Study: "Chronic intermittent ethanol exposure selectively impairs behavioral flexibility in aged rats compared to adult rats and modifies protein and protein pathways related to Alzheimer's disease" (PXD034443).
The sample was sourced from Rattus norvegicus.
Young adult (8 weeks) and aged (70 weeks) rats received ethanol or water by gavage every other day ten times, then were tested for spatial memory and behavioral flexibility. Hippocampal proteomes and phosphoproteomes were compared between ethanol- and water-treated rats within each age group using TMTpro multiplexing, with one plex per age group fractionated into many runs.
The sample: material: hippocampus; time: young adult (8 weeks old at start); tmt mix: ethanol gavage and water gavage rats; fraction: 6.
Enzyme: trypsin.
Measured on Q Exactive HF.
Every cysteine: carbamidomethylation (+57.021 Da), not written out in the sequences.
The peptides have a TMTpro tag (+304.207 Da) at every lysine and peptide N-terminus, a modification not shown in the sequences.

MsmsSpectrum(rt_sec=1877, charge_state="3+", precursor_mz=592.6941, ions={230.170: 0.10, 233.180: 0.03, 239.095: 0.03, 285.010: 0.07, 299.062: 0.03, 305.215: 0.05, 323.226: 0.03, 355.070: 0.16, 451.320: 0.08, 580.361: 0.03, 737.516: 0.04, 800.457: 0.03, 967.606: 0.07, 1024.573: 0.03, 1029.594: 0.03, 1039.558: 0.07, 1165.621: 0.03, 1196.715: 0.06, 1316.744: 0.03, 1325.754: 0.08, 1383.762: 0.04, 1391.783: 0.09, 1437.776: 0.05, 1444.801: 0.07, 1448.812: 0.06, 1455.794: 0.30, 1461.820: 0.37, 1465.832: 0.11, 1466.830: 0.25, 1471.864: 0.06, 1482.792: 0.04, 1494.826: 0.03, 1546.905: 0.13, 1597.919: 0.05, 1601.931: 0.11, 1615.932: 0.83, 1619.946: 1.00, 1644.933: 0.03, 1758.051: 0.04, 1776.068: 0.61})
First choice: KTETQEK
Confidence: probable
Modified residues: only the fixed ones
Formula: C59[13C]21H137N13[15N]6O24
Calculated mass: 1775.0610 Da
Error: -0.3 ppm
Intensity explained: 20%
Bonds covered: 4 of 6
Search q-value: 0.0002
Measured neutral mass: 1775.060 Da
Order not fixed by the main ion series: T2-E3, T4-Q5
Peak identities:
305.22 tag ion
451.32 y1
580.36 y2
737.52 b1
967.61 b3
1039.56 y6
1196.72 b5
1325.75 b6
1776.07 parent